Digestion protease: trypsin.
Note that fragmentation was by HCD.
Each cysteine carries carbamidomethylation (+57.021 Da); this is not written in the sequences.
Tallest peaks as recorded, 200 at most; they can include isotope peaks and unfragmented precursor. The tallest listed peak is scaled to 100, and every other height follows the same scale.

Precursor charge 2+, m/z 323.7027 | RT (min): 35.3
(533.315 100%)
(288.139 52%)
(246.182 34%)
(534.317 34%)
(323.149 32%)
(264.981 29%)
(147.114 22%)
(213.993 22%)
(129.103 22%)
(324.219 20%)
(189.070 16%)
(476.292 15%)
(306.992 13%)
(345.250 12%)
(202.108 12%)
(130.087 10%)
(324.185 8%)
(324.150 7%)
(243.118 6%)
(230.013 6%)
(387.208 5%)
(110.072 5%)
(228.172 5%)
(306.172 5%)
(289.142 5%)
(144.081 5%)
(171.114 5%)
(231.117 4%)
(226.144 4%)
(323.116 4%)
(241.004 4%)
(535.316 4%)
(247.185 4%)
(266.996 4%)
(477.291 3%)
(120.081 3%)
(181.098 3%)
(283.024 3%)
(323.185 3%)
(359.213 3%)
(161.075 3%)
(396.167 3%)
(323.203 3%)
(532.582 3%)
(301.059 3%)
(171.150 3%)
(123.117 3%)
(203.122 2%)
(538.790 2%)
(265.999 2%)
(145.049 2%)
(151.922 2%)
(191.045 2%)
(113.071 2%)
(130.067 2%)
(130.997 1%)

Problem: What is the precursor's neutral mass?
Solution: M = (m/z − 1.00728) × 2 = 645.391 Da.

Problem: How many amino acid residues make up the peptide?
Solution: Residue count: 6.

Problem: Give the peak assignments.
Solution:
y(1)-H2O 129.103
y(1)-NH3 130.087
y(1) 147.114
internal GM-CO 161.075
b(2) 171.114
internal GM 189.070
internal MV-CO 203.122
y(2)-H2O 228.172
internal MV 231.117
y(2) 246.182
y(2)+i 247.185
internal GMV 288.139
internal GMV+i 289.142
y(3) 345.250
internal GMVV 387.208
y(4) 476.292
y(4)+i 477.291
y(5) 533.315
y(5)+i 534.317
y(5)+2i 535.316

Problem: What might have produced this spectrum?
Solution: IGMVVK (prob. 0.99)

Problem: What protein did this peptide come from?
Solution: Importin subunit alpha-1 (KPNA2, P52292), residues 286 to 291.

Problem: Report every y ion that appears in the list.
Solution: y1, y2, y3, y4 and y5.